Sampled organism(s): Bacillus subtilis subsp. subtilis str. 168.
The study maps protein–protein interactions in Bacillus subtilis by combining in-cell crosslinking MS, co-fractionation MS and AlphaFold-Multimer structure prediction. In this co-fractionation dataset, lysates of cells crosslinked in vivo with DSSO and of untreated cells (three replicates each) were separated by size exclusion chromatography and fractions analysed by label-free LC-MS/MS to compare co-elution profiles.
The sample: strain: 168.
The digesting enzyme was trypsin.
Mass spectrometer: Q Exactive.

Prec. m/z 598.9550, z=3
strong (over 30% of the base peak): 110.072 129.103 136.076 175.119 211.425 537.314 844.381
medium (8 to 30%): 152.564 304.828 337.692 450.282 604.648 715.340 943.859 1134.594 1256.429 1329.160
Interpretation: TREQAEEYNHSFKR
Confidence: 90%
Monoisotopic mass: 1793.8445 Da
Mass error: -0.7 ppm
Intensity explained: 56%
Backbone bonds with an ion: 6 of 13
Protein match: Endoribonuclease YbeY (ybeY, P46347)
Residues: 101-114
Precursor neutral mass: 1793.843 Da
Order taken from the database: T1-E6, Y8-N9, F12-K13
Fragment annotation: [(110.07, "Imm-H"), (136.08, "Imm-Y"), (175.12, "y1"), (337.69, "y5^2"), (450.28, "y3"), (537.31, "y4"), (715.34, "b6"), (844.38, "b7")]